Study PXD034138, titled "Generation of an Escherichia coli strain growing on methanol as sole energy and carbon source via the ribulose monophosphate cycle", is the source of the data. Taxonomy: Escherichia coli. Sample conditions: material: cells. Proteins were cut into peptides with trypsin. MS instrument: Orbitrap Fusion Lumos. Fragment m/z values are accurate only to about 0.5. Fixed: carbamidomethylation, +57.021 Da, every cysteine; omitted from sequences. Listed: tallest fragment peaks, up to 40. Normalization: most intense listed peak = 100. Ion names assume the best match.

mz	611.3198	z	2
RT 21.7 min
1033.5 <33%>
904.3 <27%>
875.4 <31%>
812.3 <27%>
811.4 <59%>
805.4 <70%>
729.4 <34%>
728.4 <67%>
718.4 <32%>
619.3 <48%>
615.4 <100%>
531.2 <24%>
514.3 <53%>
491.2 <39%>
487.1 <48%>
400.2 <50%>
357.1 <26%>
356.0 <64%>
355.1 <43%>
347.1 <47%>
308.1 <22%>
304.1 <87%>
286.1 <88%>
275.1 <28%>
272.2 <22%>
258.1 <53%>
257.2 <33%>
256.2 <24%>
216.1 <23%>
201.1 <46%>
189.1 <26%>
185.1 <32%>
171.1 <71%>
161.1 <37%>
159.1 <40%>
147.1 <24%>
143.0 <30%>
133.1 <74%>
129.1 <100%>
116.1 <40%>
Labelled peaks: 129.1: y1-H2O, 147.1: y1, 161.1: a2, 171.1: b2-H2O, 189.1: b2, 257.2: y2-H2O, 275.1: y2, 286.1: b3-H2O, 304.1: b3, 491.2: y4, 619.3: y5, 718.4: y6, 805.4: y7, 1033.5: y9
Sequence: STDISVKTDQK
Match confidence: confident, 99%
Precursor mass error: +0.2 ppm; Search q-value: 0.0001; Protein: Osmotically-inducible protein Y (osmY, P0AFH8); Residues: 75-85; Taxon: Escherichia coli; Precursor neutral mass: 1220.625 Da; Residues the ladder does not order: S1-T2, T8-D9